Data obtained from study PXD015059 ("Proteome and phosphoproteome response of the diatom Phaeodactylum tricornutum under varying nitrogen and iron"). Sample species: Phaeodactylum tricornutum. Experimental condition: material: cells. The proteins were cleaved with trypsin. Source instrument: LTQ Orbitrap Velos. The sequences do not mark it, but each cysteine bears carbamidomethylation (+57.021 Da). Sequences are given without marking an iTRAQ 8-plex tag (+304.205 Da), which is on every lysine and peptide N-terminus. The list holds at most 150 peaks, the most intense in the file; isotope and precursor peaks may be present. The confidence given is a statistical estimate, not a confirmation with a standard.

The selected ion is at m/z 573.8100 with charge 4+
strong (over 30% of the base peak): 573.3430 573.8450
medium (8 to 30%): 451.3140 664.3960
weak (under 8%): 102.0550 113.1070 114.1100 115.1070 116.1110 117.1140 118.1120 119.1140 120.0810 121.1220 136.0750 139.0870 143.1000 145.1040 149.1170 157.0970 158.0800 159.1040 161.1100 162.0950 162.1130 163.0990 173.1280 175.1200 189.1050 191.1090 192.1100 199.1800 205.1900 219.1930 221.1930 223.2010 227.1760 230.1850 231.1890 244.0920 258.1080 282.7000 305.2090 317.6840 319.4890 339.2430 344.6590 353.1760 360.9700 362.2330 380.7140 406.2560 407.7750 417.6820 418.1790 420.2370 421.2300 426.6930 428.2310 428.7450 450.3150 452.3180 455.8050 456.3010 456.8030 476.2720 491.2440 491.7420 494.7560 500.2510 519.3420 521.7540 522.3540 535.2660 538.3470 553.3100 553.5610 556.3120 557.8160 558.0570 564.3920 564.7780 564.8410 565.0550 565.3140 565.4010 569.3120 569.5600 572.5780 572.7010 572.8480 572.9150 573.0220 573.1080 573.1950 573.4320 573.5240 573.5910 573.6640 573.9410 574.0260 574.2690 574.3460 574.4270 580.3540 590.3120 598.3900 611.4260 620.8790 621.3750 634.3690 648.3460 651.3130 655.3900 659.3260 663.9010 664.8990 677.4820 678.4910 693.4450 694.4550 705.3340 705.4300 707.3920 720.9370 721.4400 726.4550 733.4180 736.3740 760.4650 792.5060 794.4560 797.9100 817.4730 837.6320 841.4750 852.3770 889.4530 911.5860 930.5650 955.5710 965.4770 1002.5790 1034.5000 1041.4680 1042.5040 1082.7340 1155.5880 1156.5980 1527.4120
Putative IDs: {"GNNDM[Oxidation]LSISQ[Deamidated]PHIIK": "95%"}
Molecular formula: C85[13C]14H166N26[15N]2O31S
Monoisotopic mass: 2291.2405 Da
Backbone bonds with an ion: 12 of 14
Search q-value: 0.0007
Protein: Methionine synthase (METH, B7GBG7)
Protein positions: 33-47
Observed mass: 2291.211 Da
Marked peaks: 451.3140 is y1+, 564.3920 is y2+, 282.7000 is y2++, 677.4820 is y3+, 339.2430 is y3++, 407.7750 is y4++, 911.5860 is y5+, 456.3010 is y5++, 620.8790 is y8++, 664.3960 is y9++, 720.9370 is y10++, 794.4560 is y11++, 362.2330 is b1+, 476.2720 is b2+, 590.3120 is b3+, 705.3340 is b4+, 852.3770 is b5+, 965.4770 is b6+, 655.3900 is y9-H2O++, 1034.5000 is b7-H2O+, 557.8160 is precursor-CH4SO++++, 569.3120 is precursor-H2O++++, 569.5600 is precursor-NH3++++, 199.1800 is int. II-CO, 227.1760 is int. II, 305.2090 is whole tag, 113.1070 is tag reporter, 114.1100 is tag reporter, 115.1070 is tag reporter, 116.1110 is tag reporter, 117.1140 is tag reporter, 118.1120 is tag reporter, 119.1140 is tag reporter, 121.1220 is tag reporter, 452.3180 is y1+ iso1, 456.8030 is y5++ iso1, 621.3750 is y8++ iso1, 664.8990 is y9++ iso1, 678.4910 is y3+ iso1, 721.4400 is y10++ iso1